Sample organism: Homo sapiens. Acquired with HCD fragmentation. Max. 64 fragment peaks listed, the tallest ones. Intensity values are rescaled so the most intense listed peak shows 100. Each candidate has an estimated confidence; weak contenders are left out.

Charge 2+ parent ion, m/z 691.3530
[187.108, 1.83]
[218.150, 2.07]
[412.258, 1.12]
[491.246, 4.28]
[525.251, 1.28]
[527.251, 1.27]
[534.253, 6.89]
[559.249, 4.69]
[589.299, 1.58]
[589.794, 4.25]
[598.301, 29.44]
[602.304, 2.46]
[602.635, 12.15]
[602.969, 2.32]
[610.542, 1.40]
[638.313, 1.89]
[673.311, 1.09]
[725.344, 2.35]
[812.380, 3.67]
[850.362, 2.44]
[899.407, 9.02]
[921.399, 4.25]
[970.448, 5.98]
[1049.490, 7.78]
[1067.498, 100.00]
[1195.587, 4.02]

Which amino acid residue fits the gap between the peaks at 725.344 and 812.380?
It works out to 87.036, which fits serine (S) (residue mass 87.032).

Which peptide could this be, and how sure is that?
SVKPASSSFGSEAK - near certain, 99%

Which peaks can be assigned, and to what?
187.11 [b2] | 218.15 [y2] | 412.26 [b4] | 491.25 [y5] | 525.25 [y11-H2O++] | 534.25 [y11++] | 589.30 [y12-H2O++] | 589.79 [y12-NH3++] | 598.30 [y12++] | 638.31 [y6] | 725.34 [y7] | 812.38 [y8] | 899.41 [y9] | 970.45 [y10] | 1049.49 [y11-H2O] | 1067.50 [y11] | 1195.59 [y12]

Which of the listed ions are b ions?
b2 and b4.

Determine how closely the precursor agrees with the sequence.
Error in ppm: +2.1 (calculated m/z 691.3515).

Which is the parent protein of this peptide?
Ribosomal biogenesis protein LAS1L (LAS1L, Q9Y4W2), residues 538 to 551.

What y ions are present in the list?
y2, y5, y6, y7, y8, y9, y10, y11 and y12.